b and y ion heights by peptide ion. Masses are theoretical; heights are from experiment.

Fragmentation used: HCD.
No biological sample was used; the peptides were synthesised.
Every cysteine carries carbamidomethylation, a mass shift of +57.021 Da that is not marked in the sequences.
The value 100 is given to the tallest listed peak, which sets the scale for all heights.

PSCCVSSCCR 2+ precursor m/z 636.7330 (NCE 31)
175.1190: 11% "y1"
185.0921: 32% "b2"
345.1227: 14% "b3"
495.1802: 13% "y3"
505.1534: 15% "b4"
544.6907: 23% "y8++"
582.2123: 21% "y4"
588.2067: 10% "y9++"
669.2443: 100% "y5"
691.2538: 8% "b6"
768.3127: 50% "y6"
928.3434: 46% "y7"
1088.3740: 43% "y8"
1175.4060: 71% "y9"

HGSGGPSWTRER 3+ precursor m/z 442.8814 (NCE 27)
175.1190: 5% "y1"
195.0876: 11% "b2"
282.1197: 1% "b3"
396.1626: 4% "b5"
494.7516: 1% "y8++"
523.2623: 7% "y9++"
566.7783: 27% "y10++"
576.7627: 4% "b11++"
580.2474: 2% "b7"
595.2891: 100% "y11++"

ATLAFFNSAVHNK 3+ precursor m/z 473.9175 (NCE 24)
147.1128: 3% "y1"
173.0921: 33% "b2"
249.1452: 1% "y4++"
261.1557: 13% "y2"
286.1761: 7% "b3"
328.1797: 2% "y6++"
357.2133: 5% "b4"
385.2012: 5% "y7++"
398.2146: 18% "y3"
458.7354: 26% "y8++"
497.2831: 14% "y4"
504.2816: 2% "b5"
532.2696: 76% "y9++"
567.7881: 100% "y10++"
624.3302: 97% "y11++"
655.3522: 19% "y6"
674.8541: 12% "y12++"
769.3951: 33% "y7"
916.4636: 24% "y8"
1063.5320: 9% "y9"
1134.5691: 3% "y10"

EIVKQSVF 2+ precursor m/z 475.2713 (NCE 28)
166.0863: 100% "y1"
243.1339: 12% "b2"
265.1547: 4% "y2"
342.2024: 2% "b3"
470.2973: 2% "b4"
480.2453: 3% "y4"
598.3559: 4% "b5"
608.3402: 17% "y5"
685.3879: 15% "b6"
707.4086: 25% "y6"
784.4564: 7% "b7"